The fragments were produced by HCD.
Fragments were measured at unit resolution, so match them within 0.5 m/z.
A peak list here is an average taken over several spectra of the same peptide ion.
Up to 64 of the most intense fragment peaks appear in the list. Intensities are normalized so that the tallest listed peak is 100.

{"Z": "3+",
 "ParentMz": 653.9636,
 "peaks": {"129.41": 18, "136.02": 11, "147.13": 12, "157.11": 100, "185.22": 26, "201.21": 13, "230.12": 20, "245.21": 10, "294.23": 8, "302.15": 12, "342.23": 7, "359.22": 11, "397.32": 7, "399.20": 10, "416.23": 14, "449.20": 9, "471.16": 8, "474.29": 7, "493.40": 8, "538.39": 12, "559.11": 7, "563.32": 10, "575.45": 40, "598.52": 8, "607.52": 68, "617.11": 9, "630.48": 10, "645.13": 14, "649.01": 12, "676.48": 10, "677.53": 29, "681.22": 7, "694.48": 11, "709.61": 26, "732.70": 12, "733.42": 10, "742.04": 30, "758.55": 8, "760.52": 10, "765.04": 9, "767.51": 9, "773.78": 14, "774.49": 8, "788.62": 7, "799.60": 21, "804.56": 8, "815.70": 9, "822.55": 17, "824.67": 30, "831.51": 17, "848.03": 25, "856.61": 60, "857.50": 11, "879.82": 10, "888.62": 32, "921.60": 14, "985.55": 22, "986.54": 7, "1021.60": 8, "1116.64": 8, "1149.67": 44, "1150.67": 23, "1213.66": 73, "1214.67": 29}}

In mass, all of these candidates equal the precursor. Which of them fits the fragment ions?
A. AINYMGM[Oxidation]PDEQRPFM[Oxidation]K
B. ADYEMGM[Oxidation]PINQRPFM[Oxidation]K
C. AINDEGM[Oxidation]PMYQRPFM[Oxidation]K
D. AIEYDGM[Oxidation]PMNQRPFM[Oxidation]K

Choice C (AINDEGM[Oxidation]PMYQRPFM[Oxidation]K).

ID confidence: confident
Assignments: 147.13: y1; 294.23: y2; 538.39: y4; 694.48: y5; 822.55: y6; 985.55: y7; 493.40: y7^2; 1116.64: y8; 559.11: y8^2; 1213.66: y9; 607.52: y9^2; 681.22: y10^2; 709.61: y11^2; 773.78: y12^2; 831.51: y13^2; 888.62: y14^2; 630.48: y15^3; 185.22: b2; 760.52: b13^2; 676.48: y5-H2O; 804.56: y6-H2O; 598.52: y9-H2O^2; 765.04: y12-H2O^2; 397.32: b4-NH3; 157.11: a2; 136.02: immonium Y; 986.54: y7 M+1; 1214.67: y9 M+1